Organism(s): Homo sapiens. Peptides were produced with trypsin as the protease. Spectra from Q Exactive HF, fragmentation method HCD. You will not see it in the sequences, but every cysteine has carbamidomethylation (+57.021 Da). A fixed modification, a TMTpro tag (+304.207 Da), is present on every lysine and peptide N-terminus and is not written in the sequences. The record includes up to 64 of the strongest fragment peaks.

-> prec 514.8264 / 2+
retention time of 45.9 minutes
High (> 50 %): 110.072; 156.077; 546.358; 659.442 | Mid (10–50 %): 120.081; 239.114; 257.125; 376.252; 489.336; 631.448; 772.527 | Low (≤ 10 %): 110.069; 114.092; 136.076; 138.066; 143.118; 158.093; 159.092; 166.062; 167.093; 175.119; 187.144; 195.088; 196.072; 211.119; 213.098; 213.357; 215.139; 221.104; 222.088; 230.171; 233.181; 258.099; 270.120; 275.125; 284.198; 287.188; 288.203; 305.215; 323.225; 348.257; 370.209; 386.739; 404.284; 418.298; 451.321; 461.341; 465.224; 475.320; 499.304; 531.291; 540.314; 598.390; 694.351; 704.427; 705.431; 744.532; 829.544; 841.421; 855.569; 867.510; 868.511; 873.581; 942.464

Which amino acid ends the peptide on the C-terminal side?
Histidine, H.

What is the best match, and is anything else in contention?
AIGIITH, secure, 98%

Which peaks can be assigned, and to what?
110.07 is immonium H; 138.07 is y1-H2O; 156.08 is y1; 187.14 is internal IT-CO; 215.14 is internal IT; 239.11 is y2-H2O; 257.13 is y2; 284.20 is internal IGI; 305.22 is intact tag; 348.26 is a1; 370.21 is y3; 376.25 is b1; 461.34 is a2; 489.34 is b2; 540.31 is y5; 546.36 is b3; 631.45 is a4; 659.44 is b4; 744.53 is a5; 772.53 is b5; 855.57 is b6-H2O; 873.58 is b6